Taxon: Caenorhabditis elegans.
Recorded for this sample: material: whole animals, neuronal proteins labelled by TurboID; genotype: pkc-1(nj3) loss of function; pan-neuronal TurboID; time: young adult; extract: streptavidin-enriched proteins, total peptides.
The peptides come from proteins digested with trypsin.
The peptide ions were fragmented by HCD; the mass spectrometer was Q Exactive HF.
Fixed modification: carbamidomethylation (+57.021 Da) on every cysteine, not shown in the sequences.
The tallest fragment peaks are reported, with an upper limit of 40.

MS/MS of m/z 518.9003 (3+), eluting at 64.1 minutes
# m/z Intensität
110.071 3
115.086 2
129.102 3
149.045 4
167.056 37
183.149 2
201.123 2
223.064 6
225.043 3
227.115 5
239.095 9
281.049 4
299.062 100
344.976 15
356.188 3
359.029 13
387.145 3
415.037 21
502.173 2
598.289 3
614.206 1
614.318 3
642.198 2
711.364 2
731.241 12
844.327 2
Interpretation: LDKQEPLGGDDCHA
Assignment confidence: high
Molecular formula: C63H99N19O25S
Theoretical neutral mass: 1553.6780 Da
Mass error: +0.7 ppm
Bond coverage: 6 of 13
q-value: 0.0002
Protein's organism: Caenorhabditis elegans
Order not shown by the fragments: L1-E5, G8-D10, H13-A14
Ions assigned: {"110.071": "imm. H", "201.123": "a_2", "227.115": "y_2", "356.188": "b_6^2", "387.145": "y_3", "502.173": "y_4", "614.318": "b_5", "711.364": "b_6", "731.241": "y_7", "844.327": "y_8"}